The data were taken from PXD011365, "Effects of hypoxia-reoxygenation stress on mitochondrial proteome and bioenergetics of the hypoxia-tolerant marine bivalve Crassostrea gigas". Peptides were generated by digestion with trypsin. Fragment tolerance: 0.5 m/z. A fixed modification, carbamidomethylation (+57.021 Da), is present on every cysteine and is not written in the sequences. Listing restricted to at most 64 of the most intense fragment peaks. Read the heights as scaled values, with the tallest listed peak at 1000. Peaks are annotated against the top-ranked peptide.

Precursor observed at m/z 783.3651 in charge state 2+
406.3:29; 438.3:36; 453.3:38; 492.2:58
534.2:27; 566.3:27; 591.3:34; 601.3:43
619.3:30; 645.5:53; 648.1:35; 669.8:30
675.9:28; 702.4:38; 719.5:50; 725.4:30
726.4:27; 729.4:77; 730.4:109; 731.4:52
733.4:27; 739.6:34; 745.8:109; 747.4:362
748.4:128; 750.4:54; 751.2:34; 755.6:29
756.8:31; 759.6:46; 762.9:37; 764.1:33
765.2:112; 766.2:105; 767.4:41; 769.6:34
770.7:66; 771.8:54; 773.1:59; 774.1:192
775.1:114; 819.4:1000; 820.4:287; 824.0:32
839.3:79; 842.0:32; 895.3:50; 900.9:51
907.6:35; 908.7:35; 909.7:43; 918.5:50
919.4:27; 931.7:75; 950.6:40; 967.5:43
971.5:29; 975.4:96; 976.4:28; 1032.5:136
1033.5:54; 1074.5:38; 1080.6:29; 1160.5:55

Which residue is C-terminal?
It is arginine (R).

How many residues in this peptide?
It has 14 residues.

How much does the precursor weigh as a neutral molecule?
1564.716 Da, i.e. (m/z − 1.00728) × 2.

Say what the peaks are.
492.2 y4 | 819.4 y7 +PTE | 918.5 y8 +V | 975.4 y9 +G | 1032.5 y10 +G | 1160.5 y11 +Q | 406.3 b3 +LYE | 534.2 b4 +Q | 591.3 b5 +G | 747.4 b7 +GV | 1074.5 b10 +PTE | 729.4 b7-H2O | 730.4 b7-NH3 | 774.1 p-H2O++ | 731.4 b7-NH3 iso1 | 748.4 b7 iso1 | 820.4 y7 iso1 | 919.4 y8 iso1 | 976.4 y9 iso1 | 1033.5 y10 iso1

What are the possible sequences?
LYEQGGVPTEGMER
Assignment confidence: 99%

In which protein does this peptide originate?
Uncharacterized protein (CGI_10028569, K1QAA2), residues 748 to 761; number of other genes with the same peptide: 1.